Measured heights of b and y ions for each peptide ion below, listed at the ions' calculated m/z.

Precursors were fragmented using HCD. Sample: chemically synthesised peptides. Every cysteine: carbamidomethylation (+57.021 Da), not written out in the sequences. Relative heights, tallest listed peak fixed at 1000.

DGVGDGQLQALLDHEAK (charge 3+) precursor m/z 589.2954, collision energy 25
(147.1128 : 6) y1,(173.0557 : 40) b2,(218.1499 : 15) y2,(272.1241 : 85) b3,(300.1428 : 1) y5^2,(329.1456 : 11) b4
(347.1925 : 5) y3,(356.6848 : 3) y6^2,(413.2269 : 2) y7^2,(444.1725 : 7) b5,(448.7455 : 3) y8^2,(484.2514 : 12) y4
(512.7747 : 5) y9^2,(569.3168 : 24) y10^2,(599.2784 : 27) y5,(629.2526 : 4) b7,(633.3461 : 7) y11^2,(661.8568 : 116) y12^2
(712.3624 : 27) y6,(719.3702 : 103) y13^2,(742.3366 : 3) b8,(747.8810 : 1000) y14^2,(797.4152 : 49) y15^2,(825.4465 : 19) y7
(825.9259 : 6) y16^2,(870.3952 : 2) b9,(896.4836 : 39) y8,(941.4323 : 4) b10,(1024.5422 : 22) y9,(1137.6262 : 12) y10

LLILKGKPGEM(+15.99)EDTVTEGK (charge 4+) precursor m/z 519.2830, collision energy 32
(147.1128 : 195) y1,(204.1343 : 463) y2,(217.6159 : 62) y4^2,(227.1754 : 383) b2,(267.1501 : 75) y5^2,(333.1768 : 108) y3
(340.2595 : 177) b3,(434.2245 : 1000) y4,(533.2930 : 190) y5,(634.3406 : 93) y6,(663.3785 : 65) b12^2,(720.8920 : 241) b13^2
(771.4158 : 100) b14^2

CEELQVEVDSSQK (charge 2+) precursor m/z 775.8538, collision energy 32
(147.1128 : 99) y1,(275.1714 : 55) y2,(290.0805 : 726) b2,(362.2034 : 142) y3,(419.1231 : 1000) b3,(449.2354 : 364) y4
(532.2072 : 174) b4,(564.2624 : 335) y5,(660.2657 : 75) b5,(663.3308 : 279) y6,(759.3342 : 35) b6,(792.3734 : 579) y7
(891.4418 : 652) y8,(1019.5004 : 348) y9,(1132.5845 : 296) y10,(1261.6271 : 266) y11,(1390.6697 : 44) y12

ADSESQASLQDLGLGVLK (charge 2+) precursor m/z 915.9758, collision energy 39
(147.1128 : 1000) y1,(187.0713 : 954) b2,(260.1969 : 790) y2,(274.1034 : 476) b3,(403.1460 : 295) b4,(416.2867 : 933) y4
(528.3266 : 176) y10^2,(529.3708 : 277) y5,(586.3923 : 959) y6,(618.2366 : 197) b6,(699.4763 : 686) y7,(814.5033 : 378) y8
(942.5618 : 386) y9,(1055.6459 : 190) y10,(1142.6780 : 256) y11,(1213.7151 : 382) y12

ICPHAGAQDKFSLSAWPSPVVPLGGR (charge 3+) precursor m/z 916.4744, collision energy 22
(175.1190 : 6) y1,(274.1220 : 72) b2,(371.1747 : 5) b3,(397.7478 : 66) y8^2,(489.7902 : 190) y10^2,(499.2987 : 139) y5
(508.2337 : 22) b4,(579.2708 : 32) b5,(582.8298 : 137) y11^2,(598.3671 : 26) y6,(613.2928 : 11) b11^2,(656.8088 : 25) b12^2
(697.4355 : 7) y7,(707.3293 : 14) b7,(713.3508 : 63) b13^2,(756.8668 : 37) b14^2,(792.3854 : 226) b15^2,(794.4883 : 109) y8
(835.3879 : 17) b8,(881.5203 : 75) y9,(885.4250 : 901) b16^2,(933.9514 : 51) b17^2,(950.4149 : 33) b9,(977.4674 : 73) b18^2
(978.5731 : 1000) y10,(1075.5281 : 18) b20^2,(1078.5099 : 16) b10,(1085.0762 : 30) y21^2,(1120.5947 : 16) y22^2,(1125.0623 : 53) b21^2
(1164.6523 : 104) y11,(1235.6896 : 32) y12,(1237.6506 : 67) y24^2,(1322.7216 : 35) y13,(1435.8057 : 8) y14,(1583.7634 : 35) b15
(1769.8428 : 27) b16

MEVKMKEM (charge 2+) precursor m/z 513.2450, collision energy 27
(150.0583 : 198) y1,(261.0904 : 1000) b2,(279.1009 : 45) y2,(360.1588 : 146) b3,(374.1982 : 31) b6^2,(383.2035 : 281) y6^2
(407.1959 : 128) y3,(438.7195 : 430) b7^2,(447.7248 : 262) y7^2,(488.2537 : 50) b4,(538.2364 : 215) y4,(619.2942 : 115) b5
(666.3314 : 420) y5,(747.3892 : 156) b6,(765.3997 : 736) y6,(876.4318 : 194) b7,(894.4423 : 446) y7

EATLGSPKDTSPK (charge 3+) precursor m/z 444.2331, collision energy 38
(147.1128 : 214) y1,(201.0870 : 90) b2,(244.1656 : 942) y2,(331.1976 : 158) y3,(338.1872 : 58) y6^2,(386.7136 : 1000) y7^2
(392.7136 : 18) b8^2,(415.2187 : 48) b4,(430.2296 : 169) y8^2,(432.2453 : 411) y4,(458.7404 : 265) y9^2,(515.2824 : 169) y10^2
(547.2722 : 513) y5,(565.8062 : 36) y11^2,(656.3250 : 70) b7,(675.3672 : 418) y6,(772.4199 : 538) y7,(859.4520 : 59) y8
(916.4734 : 346) y9,(1029.5575 : 11) y10

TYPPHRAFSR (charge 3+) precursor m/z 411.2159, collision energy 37
(175.1190 : 226) y1,(262.1510 : 21) y2,(265.1183 : 42) b2,(318.6824 : 37) y5^2,(387.2119 : 212) y6^2,(409.2194 : 47) y3
(435.7383 : 1000) y7^2,(480.2565 : 210) y4,(484.2647 : 890) y8^2,(565.7963 : 20) y9^2,(636.3576 : 17) y5,(773.4165 : 19) y6
(870.4693 : 28) y7

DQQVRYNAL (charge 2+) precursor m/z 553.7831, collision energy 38
(132.1019 : 347) y1,(203.1390 : 160) y2,(244.0928 : 636) b2,(314.1641 : 28) b5^2,(317.1819 : 14) y3,(372.1514 : 195) b3
(471.2198 : 58) b4,(496.2696 : 12) y8^2,(627.3209 : 253) b5,(636.3464 : 445) y5,(735.4148 : 590) y6,(790.3842 : 137) b6
(863.4734 : 1000) y7,(904.4272 : 281) b7,(975.4643 : 108) b8

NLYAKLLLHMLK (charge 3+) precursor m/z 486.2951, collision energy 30
(147.1128 : 524) y1,(228.1343 : 331) b2,(260.1969 : 494) y2,(264.6518 : 86) y4^2,(321.1938 : 96) y5^2,(391.2374 : 122) y3
(498.3253 : 468) y8^2,(528.2963 : 129) y4,(533.8439 : 367) y9^2,(615.3755 : 1000) y10^2,(641.3803 : 356) y5,(671.9176 : 260) y11^2
(754.4644 : 281) y6,(867.5485 : 476) y7

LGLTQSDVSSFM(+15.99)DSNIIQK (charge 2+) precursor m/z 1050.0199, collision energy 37
(147.1128 : 412) y1,(171.1128 : 672) b2,(275.1714 : 701) y2,(284.1969 : 542) b3,(385.2445 : 469) b4,(388.2554 : 1000) y3
(501.3395 : 415) y4,(513.3031 : 71) b5,(615.3824 : 389) y5,(702.4145 : 562) y6,(715.3621 : 94) b7,(964.4768 : 250) y8
(1111.5452 : 82) y9,(1198.5773 : 217) y10,(1285.6093 : 380) y11

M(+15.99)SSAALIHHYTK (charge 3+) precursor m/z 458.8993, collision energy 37
(147.1128 : 685) y1,(235.0747 : 279) b2,(248.1605 : 527) y2,(274.6450 : 159) y4^2,(322.1067 : 27) b3,(343.1745 : 531) y5^2
(393.1439 : 26) b4,(399.7165 : 337) y6^2,(411.2238 : 532) y3,(456.2585 : 302) y7^2,(464.1810 : 47) b5,(491.7771 : 407) y8^2
(527.2957 : 174) y9^2,(548.2827 : 1000) y4,(570.8116 : 42) y10^2,(577.2650 : 17) b6,(614.3276 : 18) y11^2,(685.3416 : 780) y5
(690.3491 : 51) b7,(798.4257 : 390) y6,(827.4080 : 29) b8,(911.5098 : 162) y7,(982.5469 : 111) y8,(1053.5840 : 31) y9